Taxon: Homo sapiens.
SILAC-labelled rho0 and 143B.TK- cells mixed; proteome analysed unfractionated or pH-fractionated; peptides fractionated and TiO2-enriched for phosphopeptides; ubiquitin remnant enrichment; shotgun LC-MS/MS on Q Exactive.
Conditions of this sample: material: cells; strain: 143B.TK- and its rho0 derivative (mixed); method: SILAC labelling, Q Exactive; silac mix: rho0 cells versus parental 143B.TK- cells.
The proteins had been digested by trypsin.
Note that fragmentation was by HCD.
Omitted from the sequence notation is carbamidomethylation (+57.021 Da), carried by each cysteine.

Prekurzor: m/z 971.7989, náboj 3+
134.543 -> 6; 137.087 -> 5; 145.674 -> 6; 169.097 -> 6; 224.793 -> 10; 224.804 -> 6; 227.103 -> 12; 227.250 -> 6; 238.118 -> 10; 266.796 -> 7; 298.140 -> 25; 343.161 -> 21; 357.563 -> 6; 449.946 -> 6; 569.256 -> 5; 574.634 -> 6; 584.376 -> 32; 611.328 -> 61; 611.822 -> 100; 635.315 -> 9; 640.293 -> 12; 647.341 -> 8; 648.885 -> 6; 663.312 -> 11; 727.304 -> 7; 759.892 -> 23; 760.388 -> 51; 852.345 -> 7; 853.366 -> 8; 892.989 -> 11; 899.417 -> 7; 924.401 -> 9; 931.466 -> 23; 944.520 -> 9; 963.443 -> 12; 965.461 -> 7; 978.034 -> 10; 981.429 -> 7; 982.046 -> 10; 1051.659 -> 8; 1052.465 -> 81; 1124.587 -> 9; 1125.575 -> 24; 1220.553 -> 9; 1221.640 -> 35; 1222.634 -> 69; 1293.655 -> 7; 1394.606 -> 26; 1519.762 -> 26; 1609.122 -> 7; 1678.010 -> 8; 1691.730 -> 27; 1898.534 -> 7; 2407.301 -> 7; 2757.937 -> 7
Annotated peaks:
584.376 → y(5)
1125.575 → y(10)
1222.634 → y(11)
611.822 → y(11)^2
1293.655 → y(12)
647.341 → y(12)^2
1519.762 → y(14)
760.388 → y(14)^2
931.466 → y(18)^2
853.366 → b(8)
924.401 → b(9)
981.429 → b(10)
1052.465 → b(11)
1220.553 → b(13)
1394.606 → b(15)
1691.730 → b(18)
169.097 → internal AP
227.103 → internal PE
298.140 → internal PEA
343.161 → internal PASS
569.256 → internal PASSPE
Call: SHVEDGDIAGAPASSPEAPPAEQ[Deamidated]DPVQLK (prob. 90%)
Calculated monoisotopic mass: 2912.3676 Da | Explained intensity: 61% | Cleavages seen: 10 of 28 | Measured neutral mass: 2912.375 Da | Order not shown by the fragments: S1-I8, P12-A13, P16-E17, P20-D24, P25-K29